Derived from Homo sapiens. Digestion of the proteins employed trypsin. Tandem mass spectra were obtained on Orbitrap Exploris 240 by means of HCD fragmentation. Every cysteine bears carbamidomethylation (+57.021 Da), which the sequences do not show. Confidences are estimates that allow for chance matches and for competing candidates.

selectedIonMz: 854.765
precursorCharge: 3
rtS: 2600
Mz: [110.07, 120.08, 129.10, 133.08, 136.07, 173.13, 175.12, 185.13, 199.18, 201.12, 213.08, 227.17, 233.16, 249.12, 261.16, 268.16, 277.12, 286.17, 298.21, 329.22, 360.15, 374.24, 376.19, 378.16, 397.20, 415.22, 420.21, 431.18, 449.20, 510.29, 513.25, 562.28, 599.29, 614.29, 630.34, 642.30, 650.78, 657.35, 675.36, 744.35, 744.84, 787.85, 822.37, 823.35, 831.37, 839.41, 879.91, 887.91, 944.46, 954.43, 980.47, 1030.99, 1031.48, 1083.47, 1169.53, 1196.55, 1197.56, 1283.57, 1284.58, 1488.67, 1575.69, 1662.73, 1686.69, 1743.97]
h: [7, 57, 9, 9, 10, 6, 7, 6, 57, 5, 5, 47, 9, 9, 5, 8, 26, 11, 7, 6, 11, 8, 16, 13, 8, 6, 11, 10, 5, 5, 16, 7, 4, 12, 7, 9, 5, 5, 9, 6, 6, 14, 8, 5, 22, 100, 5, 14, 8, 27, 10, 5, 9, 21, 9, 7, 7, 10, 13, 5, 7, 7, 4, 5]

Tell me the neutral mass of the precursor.
Mass (neutral) 2561.273 Da, computed as (m/z − 1.00728) × 3.

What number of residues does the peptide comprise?
Number of residues: 23.

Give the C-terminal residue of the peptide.
Arginine, symbol R.

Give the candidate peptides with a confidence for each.
#1 LLFETALLSSGFSLEDPQTHSNR	99%

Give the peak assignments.
175.12: y_1
376.19: y_3
513.25: y_4
614.29: y_5
839.41: y_7
420.21: y_7^2+
954.43: y_8
1083.47: y_9
1196.55: y_10
1283.57: y_11
642.30: y_11^2+
787.85: y_14^2+
831.37: y_15^2+
887.91: y_16^2+
944.46: y_17^2+
227.17: b_2
374.24: b_3
675.36: b_6
822.37: y_7-NH3
657.35: b_6-H2O
199.18: a_2
173.13: int. LS-CO
185.13: int. AL
201.12: int. LS
213.08: int. DP
233.16: int. LF-CO
249.12: int. FE-CO
261.16: int. LF
268.16: int. TAL-H2O
277.12: int. FE
286.17: int. TAL
298.21: int. ALL
360.15: int. FET-H2O
378.16: int. FET
415.22: int. ETAL
449.20: int. FETA
110.07: imm. H
120.08: imm. F
1197.56: y_10 isotope
1284.58: y_11 isotope

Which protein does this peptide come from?
Heat shock protein HSP 90-beta (HSP90AB1, P08238), residues 657 to 679.

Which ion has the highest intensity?
The peak at m/z 839.41 is the ion y_7, which here means the last 7 residues (PQTHSNR), charge 1+.